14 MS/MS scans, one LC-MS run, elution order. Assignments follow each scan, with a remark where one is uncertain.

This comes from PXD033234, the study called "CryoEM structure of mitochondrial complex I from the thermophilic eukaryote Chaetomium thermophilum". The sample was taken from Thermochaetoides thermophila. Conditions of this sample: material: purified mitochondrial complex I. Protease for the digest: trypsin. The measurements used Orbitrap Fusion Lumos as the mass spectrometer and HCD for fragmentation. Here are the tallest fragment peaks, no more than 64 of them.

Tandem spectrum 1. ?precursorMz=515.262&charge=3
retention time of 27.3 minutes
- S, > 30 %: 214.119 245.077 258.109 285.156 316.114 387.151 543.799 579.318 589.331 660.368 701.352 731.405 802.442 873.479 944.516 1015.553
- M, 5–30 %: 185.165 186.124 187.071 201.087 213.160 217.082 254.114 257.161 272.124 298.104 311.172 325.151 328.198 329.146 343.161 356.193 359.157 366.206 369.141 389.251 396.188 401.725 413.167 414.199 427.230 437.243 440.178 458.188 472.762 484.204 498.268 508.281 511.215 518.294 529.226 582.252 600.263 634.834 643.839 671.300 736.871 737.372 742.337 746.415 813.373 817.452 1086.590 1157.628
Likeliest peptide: AADEAAAAAAAAAEGGKK
Confidence: firm
Peak labels: 802.442 y9, 873.479 y10, 944.516 y11, 731.405 y8, 660.368 y7, 316.114 int ADE, 1015.553 y12, 245.077 int DE, 589.331 y6, 258.109 b3, 387.151 b4, 701.352 y16 2+, 579.318 y14 2+, 214.119 int AAA, 543.799 y13 2+, 285.156 int AAAA, 458.188 b5, 600.263 b7, 508.281 y12 2+, 529.226 b6, 389.251 y4, 1086.590 y13, 472.762 y11 2+, 671.300 b8, 217.082 int DE-CO, 518.294 y5, 742.337 b9, 643.839 y15 2+, 187.071 int AD, 369.141 b4-H2O, 437.243 y10 2+, 440.178 b5-H2O, 272.124 int EAA, 401.725 y9 2+, 511.215 b6-H2O, 737.372 y17 2+ M+1, 736.871 y17 2+, 201.087 int EA, 298.104 int ADE-H2O, 813.373 b10, 634.834 y15-H2O 2+, 343.161 int EAAA, 186.124 int GK, 329.146 int AAEG, 359.157 a4, 366.206 y8 2+, 1157.628 y14, 254.114 int EAA-H2O, 582.252 b7-H2O

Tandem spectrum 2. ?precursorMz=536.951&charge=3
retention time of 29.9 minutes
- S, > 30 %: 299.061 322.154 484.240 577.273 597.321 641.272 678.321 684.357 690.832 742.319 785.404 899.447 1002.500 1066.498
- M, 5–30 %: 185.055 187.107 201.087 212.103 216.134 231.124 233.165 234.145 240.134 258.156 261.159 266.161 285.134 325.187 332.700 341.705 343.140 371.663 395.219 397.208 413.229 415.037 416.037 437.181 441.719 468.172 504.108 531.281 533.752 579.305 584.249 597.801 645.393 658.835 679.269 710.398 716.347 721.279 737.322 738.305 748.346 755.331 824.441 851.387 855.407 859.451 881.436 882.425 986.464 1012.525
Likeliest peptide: KHFPSINTSLSYSK
Confidence: firm
Peak labels: 684.357 y6, 484.240 y4, 785.404 y7, 899.447 y8, 413.229 b3, 234.145 y2, 397.208 y3, 882.425 y8-NH3, 710.398 b6, 579.305 b5-H2O, 881.436 y8-H2O, 266.161 b2, 531.281 precursor-NH3 3+, 824.441 b7, 395.219 b3-H2O, 1012.525 b9, 216.134 y2-H2O

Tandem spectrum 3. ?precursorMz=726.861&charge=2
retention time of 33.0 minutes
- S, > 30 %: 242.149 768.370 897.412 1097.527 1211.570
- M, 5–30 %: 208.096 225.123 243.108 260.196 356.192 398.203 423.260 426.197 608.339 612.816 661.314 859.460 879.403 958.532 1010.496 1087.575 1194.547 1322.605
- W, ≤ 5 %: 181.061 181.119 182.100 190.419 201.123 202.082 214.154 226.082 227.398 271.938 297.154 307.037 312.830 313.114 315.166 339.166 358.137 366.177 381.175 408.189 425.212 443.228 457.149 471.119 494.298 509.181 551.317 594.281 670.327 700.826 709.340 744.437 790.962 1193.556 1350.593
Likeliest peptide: LQNSLEC[Carbamidomethyl]GGAYLK
Confidence: firm
Peak labels: 1211.570 y11, 242.149 b2, 897.412 y8, 768.370 y7, 1097.527 y10, 1010.496 y9, 608.339 y6, 225.123 b2-NH3, 1194.547 y11-NH3, 1322.605 y12-NH3, 423.260 y3, 260.196 y2, 879.403 y8-H2O, 661.314 y12-H2O 2+, 243.108 int QN, 356.192 b3, 426.197 b4-NH3, 551.317 y5, 425.212 b4-H2O, 202.082 int NS, 1193.556 y11-H2O, 315.166 int NSL, 297.154 int NSL-H2O, 494.298 y4, 214.154 a2, 443.228 b4, 339.166 b3-NH3, 201.123 int SL

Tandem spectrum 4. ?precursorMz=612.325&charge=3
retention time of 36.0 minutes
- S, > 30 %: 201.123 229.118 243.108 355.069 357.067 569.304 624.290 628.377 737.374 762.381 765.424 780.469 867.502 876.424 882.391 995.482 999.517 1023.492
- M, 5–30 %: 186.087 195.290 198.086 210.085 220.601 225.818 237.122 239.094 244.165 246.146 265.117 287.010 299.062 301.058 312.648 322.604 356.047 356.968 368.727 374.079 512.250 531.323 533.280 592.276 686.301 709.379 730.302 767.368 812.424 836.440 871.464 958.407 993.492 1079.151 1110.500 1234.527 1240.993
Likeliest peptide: HVLNC[Carbamidomethyl]LVQNEPGVLSR
Confidence: good
Peak labels: 628.377 y6, 999.517 y9, 624.290 b5, 737.374 b6, 871.464 y8, 836.440 b7, 709.379 a6, 531.323 y5, 312.648 b5 2+
Likely also present: IDIDNTFETR [z=2] - 229.118 b2, 767.368 y6, 882.391 y7, 995.482 y8, 1110.500 y9

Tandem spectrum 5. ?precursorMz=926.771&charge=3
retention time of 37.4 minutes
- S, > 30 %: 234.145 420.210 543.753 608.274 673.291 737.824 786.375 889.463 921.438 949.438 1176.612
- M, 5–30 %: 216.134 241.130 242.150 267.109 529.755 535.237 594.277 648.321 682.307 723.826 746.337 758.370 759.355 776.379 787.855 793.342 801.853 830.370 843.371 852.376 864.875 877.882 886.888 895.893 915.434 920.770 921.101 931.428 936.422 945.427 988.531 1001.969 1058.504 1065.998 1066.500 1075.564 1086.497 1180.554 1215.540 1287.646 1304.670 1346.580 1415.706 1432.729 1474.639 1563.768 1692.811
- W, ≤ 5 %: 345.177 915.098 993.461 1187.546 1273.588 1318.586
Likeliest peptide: TREGNDLYHEMQQTSVIQLDGESK
Confidence: firm
Peak labels: 949.438 b8, 608.274 b10 2+, 673.291 b6, 921.438 a8, 543.753 b9 2+, 737.824 b12 2+, 420.210 y4, 234.145 y2, 889.463 y8, 786.375 b7, 1176.612 y11, 801.853 b13 2+, 1075.564 y10, 886.888 b15-H2O 2+, 1086.497 b9, 921.101 precursor-NH3 3+, 535.237 y5, 648.321 y6, 936.422 b16-H2O 2+, 776.379 y7, 1215.540 b10, 759.355 y7-NH3, 1304.670 y12, 843.371 b14-H2O 2+, 895.893 b15 2+, 1563.768 y14, 945.427 b16 2+, 1066.500 b18 2+ M+1, 988.531 y9, 1001.969 b17 2+, 915.434 y16 2+, 1346.580 b11, 1287.646 y12-NH3, 852.376 b14 2+, 1415.706 y13-NH3, 1432.729 y13, 267.109 int HE, 758.370 y7-H2O, 1474.639 b12, 242.150 int IQ, 1065.998 b18 2+, 931.428 b8-H2O, 1058.504 a9, 920.770 precursor-H2O 3+, 1692.811 y15, 216.134 y2-H2O, 793.342 b13-NH3 2+, 241.130 b2-NH3, 993.461 b17-NH3 2+, 345.177 y3-H2O, 1187.546 y21-H2O 2+, 1318.586 a11

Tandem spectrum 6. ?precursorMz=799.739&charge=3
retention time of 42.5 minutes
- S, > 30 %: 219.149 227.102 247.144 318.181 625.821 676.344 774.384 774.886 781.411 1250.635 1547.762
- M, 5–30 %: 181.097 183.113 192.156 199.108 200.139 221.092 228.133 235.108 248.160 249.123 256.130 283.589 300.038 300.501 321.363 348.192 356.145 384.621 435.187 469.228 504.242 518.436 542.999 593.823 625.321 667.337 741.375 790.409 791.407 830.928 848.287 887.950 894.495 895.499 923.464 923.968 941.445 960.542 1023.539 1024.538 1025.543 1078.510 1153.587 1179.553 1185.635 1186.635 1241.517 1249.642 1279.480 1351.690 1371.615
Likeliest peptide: VFAAYANLPGTITHGMYSSAAVR
Confidence: good
Peak labels: 219.149 a2, 247.144 b2, 1547.762 y15, 774.886 y15 2+ M+1, 774.384 y15 2+, 318.181 b3, 941.445 y9, 1078.510 y10, 923.968 y18 2+ M+1, 830.928 y16 2+, 1179.553 y11, 923.464 y18 2+, 887.950 y17 2+, 256.130 int PGT
Likely also present: VFTPEEISSM[Oxidation]VLTK [z=2] - 248.160 y2, 348.192 b3, 781.411 y7, 894.495 y8, 1023.539 y9

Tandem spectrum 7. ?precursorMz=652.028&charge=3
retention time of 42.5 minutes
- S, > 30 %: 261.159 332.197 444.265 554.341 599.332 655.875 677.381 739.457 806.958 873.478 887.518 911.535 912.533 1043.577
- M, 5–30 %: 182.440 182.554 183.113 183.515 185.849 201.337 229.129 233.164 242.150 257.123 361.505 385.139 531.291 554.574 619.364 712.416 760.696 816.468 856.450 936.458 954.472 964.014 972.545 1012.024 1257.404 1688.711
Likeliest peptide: VLHSEMLSGLPLSASIATK
Confidence: tentative
Peak labels: 887.518 y9, 444.265 y9 2+, 677.381 y7, 936.458 b9-H2O, 954.472 b9

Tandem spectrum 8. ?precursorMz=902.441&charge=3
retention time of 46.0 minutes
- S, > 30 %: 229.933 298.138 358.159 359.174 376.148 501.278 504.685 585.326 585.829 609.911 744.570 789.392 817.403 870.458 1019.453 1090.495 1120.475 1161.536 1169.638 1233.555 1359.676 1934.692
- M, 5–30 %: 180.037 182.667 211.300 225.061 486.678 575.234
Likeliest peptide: NMITGAAAM[Oxidation]DGAIIVVAASDGQMPQTR
Confidence: good
Peak labels: 1019.453 y9, 1090.495 y10, 501.278 y4, 1161.536 y11, 1120.475 b12, 1233.555 b13, 1359.676 y13, 817.403 y7, 359.174 b3

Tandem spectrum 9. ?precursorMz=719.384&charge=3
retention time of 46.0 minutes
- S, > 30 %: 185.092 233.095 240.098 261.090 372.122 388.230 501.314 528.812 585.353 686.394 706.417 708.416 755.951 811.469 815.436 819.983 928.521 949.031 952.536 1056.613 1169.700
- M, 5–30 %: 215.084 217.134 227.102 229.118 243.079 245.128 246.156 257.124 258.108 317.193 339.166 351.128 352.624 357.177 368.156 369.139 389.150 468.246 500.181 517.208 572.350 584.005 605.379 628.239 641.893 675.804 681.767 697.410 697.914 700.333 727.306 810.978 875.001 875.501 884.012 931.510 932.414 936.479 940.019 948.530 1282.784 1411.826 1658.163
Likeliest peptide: EMEQQVEILKLENALAAAR
Confidence: firm
Peak labels: 928.521 y9, 815.436 y8, 755.951 y14 2+, 233.095 a2, 1056.613 y10, 706.417 y13 2+, 686.394 y7, 240.098 int EQ-H2O, 388.230 y4, 1169.700 y11, 528.812 y10 2+, 501.314 y5, 949.031 y17 2+ M+1, 819.983 y15 2+, 811.469 y15-NH3 2+, 261.090 b2, 372.122 b3-H2O, 585.353 y11 2+, 243.079 b2-H2O, 875.501 y16-NH3 2+, 572.350 y6, 258.108 int EQ, 948.530 y17 2+, 884.012 y16 2+, 641.893 y12 2+, 1411.826 y13, 727.306 b6-H2O, 500.181 b4-H2O, 229.118 int VE, 940.019 y17-NH3 2+, 317.193 y3, 389.150 int MEQ, 628.239 b5-H2O, 1282.784 y12, 810.978 y15-H2O 2+, 357.177 int QVE, 697.914 y13-H2O 2+ M+1, 697.410 y13-H2O 2+, 875.001 y16-H2O 2+, 517.208 int MEQQ, 246.156 y2, 257.124 int QQ, 339.166 int QVE-H2O

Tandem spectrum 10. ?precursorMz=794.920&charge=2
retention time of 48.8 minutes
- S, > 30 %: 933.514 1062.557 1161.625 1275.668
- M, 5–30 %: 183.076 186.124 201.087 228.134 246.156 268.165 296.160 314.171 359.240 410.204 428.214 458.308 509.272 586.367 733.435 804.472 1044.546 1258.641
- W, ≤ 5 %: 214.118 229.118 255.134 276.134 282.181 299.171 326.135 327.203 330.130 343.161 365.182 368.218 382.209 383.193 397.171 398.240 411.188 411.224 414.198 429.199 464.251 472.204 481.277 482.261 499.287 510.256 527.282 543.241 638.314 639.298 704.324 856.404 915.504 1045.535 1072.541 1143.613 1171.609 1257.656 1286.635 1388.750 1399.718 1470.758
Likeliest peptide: EAINVEEAFQVIAR
Confidence: firm
Peak labels: 1062.557 y9, 1275.668 y11, 933.514 y8, 1161.625 y10, 804.472 y7, 201.087 b2, 733.435 y6, 228.134 int IN, 586.367 y5, 1044.546 y9-H2O, 509.272 b5-H2O, 359.240 y3, 246.156 y2, 296.160 b3-H2O, 186.124 int NV-CO, 458.308 y4, 428.214 b4, 1258.641 y11-NH3, 410.204 b4-H2O, 314.171 b3, 183.076 b2-H2O, 527.282 b5, 214.118 int NV, 1388.750 y12, 411.188 b4-NH3, 343.161 int NVE, 510.256 b5-NH3, 299.171 int AIN, 499.287 a5, 915.504 y8-H2O, 229.118 int VE, 327.203 int INV, 330.130 int EEA, 472.204 int NVEE, 1045.535 y9-NH3, 639.298 b6-NH3, 638.314 b6-H2O, 1257.656 y11-H2O, 276.134 int FQ, 1143.613 y10-H2O, 429.199 int VEEA, 398.240 int AINV, 856.404 b8

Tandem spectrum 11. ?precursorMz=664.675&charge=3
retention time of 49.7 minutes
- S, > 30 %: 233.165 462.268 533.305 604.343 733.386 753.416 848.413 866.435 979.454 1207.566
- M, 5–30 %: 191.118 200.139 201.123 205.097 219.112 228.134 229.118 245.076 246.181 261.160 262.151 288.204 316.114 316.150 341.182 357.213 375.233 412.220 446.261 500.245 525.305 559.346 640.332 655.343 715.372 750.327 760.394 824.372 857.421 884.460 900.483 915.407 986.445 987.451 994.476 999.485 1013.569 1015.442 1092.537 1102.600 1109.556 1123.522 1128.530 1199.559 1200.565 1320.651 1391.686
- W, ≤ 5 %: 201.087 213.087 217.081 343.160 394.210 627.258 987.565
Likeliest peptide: FLPDKAIDLMDEAASSLR
Confidence: firm
Peak labels: 233.165 a2, 848.413 y8, 533.305 y5, 604.343 y6, 866.435 y16 2+, 462.268 y4, 733.386 y7, 1207.566 y11, 979.454 y9, 261.160 b2, 640.332 int PDKAID, 1320.651 y12, 1092.537 y10, 341.182 int PDK, 412.220 int PDKA, 525.305 int PDKAI, 1391.686 y13, 900.483 b8, 1013.569 b9, 760.394 y14 2+, 201.123 int SL, 375.233 y3, 200.139 int KA, 655.343 b6-NH3, 857.421 y16-H2O 2+, 245.076 int DE, 288.204 y2, 715.372 y7-H2O, 229.118 int ID, 316.114 int DEA, 201.087 int EA, 213.087 int PD, 217.081 int DE-CO
Likely also present: NLDLDSIIAEVK [z=2] - 228.134 b2, 246.181 y2, 343.160 b3, 446.261 y4, 559.346 y5, 1102.600 y10

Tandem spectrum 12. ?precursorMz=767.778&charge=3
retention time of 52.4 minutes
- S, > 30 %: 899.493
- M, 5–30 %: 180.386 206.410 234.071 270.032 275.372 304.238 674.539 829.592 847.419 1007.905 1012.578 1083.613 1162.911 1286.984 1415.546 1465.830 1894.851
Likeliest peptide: ELKAPVGPAELLALPNSLAELR
Confidence: tentative
Peak labels: 899.493 y8, 1083.613 y10, 1012.578 y9

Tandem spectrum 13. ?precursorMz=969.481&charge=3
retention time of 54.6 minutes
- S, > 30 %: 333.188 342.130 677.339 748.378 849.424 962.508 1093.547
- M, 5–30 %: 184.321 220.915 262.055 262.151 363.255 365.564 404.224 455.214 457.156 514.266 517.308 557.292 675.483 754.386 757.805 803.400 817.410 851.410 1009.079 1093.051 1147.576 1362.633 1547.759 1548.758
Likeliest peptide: LSLNEPYTVAGVDPEDLMLTAC[Carbamidomethyl]LAASR
Confidence: good
Peak labels: 849.424 y8, 962.508 y9, 342.130 int DPE, 748.378 y7, 1093.547 y10, 677.339 y6, 333.188 y3, 457.156 int DPED, 404.224 y4, 1548.758 y14 M+1, 1547.759 y14, 557.292 b5, 517.308 y5, 262.151 y2, 817.410 b7, 455.214 int PEDL

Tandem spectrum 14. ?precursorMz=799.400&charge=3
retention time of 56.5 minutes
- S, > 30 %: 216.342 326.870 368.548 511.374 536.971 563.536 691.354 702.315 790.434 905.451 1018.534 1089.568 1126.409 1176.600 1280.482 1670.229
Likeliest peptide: VYPEEMISTGISAIDVMNSIAR
Confidence: good
Peak labels: 905.451 y8, 691.354 y6, 1176.600 y11, 1018.534 y9, 1089.568 y10